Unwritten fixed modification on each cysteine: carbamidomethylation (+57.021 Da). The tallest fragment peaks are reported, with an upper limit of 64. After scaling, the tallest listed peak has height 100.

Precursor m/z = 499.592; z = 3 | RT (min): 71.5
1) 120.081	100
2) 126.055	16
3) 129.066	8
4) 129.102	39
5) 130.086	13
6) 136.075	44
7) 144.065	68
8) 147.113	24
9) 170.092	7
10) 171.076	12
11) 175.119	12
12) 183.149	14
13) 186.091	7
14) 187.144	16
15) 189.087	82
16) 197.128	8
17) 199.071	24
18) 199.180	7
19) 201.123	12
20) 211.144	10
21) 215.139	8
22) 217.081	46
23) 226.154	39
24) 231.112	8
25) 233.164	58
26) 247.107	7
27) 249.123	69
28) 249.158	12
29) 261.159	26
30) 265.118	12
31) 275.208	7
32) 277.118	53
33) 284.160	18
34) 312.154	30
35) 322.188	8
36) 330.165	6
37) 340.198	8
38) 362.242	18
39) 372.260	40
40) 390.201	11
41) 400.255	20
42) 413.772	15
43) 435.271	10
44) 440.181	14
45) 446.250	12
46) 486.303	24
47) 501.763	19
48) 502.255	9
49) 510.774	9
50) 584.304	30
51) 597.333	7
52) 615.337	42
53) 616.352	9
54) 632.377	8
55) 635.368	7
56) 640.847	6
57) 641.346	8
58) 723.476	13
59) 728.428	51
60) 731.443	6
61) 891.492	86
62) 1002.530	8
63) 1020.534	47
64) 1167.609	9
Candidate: DTLFEYLENPKK, probability 0.99
Elemental formula: C69H105N15O22
Calculated monoisotopic mass: 1495.7559 Da
Share of listed intensity explained: 74%
Backbone bonds with an ion: 9 of 11
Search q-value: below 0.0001
Source protein: Cytochrome c domain-containing protein (100118315, A0A7M7GB81)
Position in protein: 67-78
Protein's organism: Nasonia vitripennis
Interpreted peaks: 147.113 = y_1; 275.208 = y_2; 372.260 = y_3; 486.303 = y_4; 728.428 = y_6; 891.492 = y_7; 446.250 = y_7(2+); 1020.534 = y_8; 510.774 = y_8(2+); 1167.609 = y_9; 584.304 = y_9(2+); 640.847 = y_10(2+); 217.081 = b_2; 330.165 = b_3; 129.102 = y_1-18; 130.086 = y_1-17; 597.333 = y_5-18; 1002.530 = y_8-18; 501.763 = y_8-18(2+); 502.255 = y_8-17(2+); 199.071 = b_2-18; 312.154 = b_3-18; 189.087 = a_2; 187.144 = int TL-28; 197.128 = int TL-18; 215.139 = int TL; 226.154 = int PK; 233.164 = int LF-28; 249.123 = int FE-28; 261.159 = int LF; 277.118 = int FE; 340.198 = int NPK; 390.201 = int LFE; 440.181 = int FEY; 120.081 = imm(F); 136.075 = imm(Y); 641.346 = y_10(2+) iso1

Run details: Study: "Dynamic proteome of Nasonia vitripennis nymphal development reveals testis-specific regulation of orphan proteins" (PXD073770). The sample was prepared from Nasonia vitripennis. The proteins were cleaved with trypsin. The instrument in this experiment was Q Exactive HF.